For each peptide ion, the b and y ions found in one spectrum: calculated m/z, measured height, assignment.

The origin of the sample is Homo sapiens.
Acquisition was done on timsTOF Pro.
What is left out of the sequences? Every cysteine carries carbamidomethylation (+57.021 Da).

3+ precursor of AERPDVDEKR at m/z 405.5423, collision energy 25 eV
BEGIN PEAKS
303.214 = 36 y2
357.188 = 15 b3
429.719 = 44 y7²⁺
432.257 = 26 y3
454.241 = 35 b4
507.770 = 15 y8²⁺
547.283 = 100 y4
569.268 = 88 b5
572.291 = 73 y9²⁺
646.352 = 23 y5
668.336 = 22 b6
761.379 = 17 y6
783.363 = 11 b7
858.432 = 33 y7
END PEAKS

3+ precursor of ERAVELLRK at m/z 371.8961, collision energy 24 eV
BEGIN PEAKS
286.151 = 100 b2
303.214 = 21 y2
357.188 = 28 b3
416.298 = 42 y3
456.257 = 44 b4
484.288 = 24 b8²⁺
529.382 = 68 y4
585.299 = 22 b5
658.425 = 39 y5
698.383 = 3 b6
END PEAKS

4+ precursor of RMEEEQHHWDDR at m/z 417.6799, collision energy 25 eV
BEGIN PEAKS
288.149 = 48 b2
290.146 = 67 y2
296.130 = 52 y4²⁺
405.173 = 64 y3
417.191 = 44 b3
433.189 = 63 y6²⁺
470.701 = 78 b7²⁺
546.234 = 70 b4
591.252 = 100 y4
675.277 = 11 b5
728.311 = 64 y5
803.335 = 40 b6
865.370 = 36 y6
940.394 = 10 b7
END PEAKS

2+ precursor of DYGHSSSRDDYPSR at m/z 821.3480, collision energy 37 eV
BEGIN PEAKS
336.119 = 18 b3
359.204 = 27 y3
522.267 = 100 y4
560.210 = 15 b5
637.294 = 27 y5
647.242 = 16 b6
752.321 = 14 y6
890.375 = 33 b8
1005.402 = 17 b9
1082.486 = 16 y9
1120.429 = 30 b10
END PEAKS